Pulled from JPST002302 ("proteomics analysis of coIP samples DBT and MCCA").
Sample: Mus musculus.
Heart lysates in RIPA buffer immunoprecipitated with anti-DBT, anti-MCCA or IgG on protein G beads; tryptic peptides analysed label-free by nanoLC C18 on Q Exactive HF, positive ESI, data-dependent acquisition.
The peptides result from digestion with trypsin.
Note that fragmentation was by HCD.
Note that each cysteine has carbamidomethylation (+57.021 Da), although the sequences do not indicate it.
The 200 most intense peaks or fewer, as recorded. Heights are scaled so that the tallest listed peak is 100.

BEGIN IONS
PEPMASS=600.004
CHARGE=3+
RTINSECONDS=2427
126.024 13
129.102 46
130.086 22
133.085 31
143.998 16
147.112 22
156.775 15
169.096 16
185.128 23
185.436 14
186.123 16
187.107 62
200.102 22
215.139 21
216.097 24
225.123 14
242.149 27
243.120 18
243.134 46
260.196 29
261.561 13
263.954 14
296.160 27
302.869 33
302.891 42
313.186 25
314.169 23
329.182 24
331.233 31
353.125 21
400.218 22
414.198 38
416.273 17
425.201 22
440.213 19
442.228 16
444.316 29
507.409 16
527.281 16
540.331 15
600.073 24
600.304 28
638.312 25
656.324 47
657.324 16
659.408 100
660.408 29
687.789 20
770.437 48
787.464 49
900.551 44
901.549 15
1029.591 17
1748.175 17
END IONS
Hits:
* [+27.9949]-TVQGLEIELQSQLALK | 80%
Annotated peaks: 129.102 [y1-H2O]; 130.086 [y1-NH3]; 147.112 [y1]; 185.128 [internal LA]; 215.139 [internal LE-CO]; 216.097 [internal QS]; 225.123 [internal LE-H2O]; 242.149 [internal LQ]; 243.134 [internal LE]; 260.196 [y2]; 313.186 [internal QLA]; 329.182 [a3]; 331.233 [y3]; 400.218 [internal SQLA]; 414.198 [b4]; 444.316 [y4]; 527.281 [b5]; 638.312 [b6-H2O]; 656.324 [b6]; 657.324 [b6 13C]; 659.408 [y6]; 660.408 [y6 13C]; 770.437 [y7-NH3]; 787.464 [y7]; 900.551 [y8]; 901.549 [y8 13C]; 1029.591 [y9]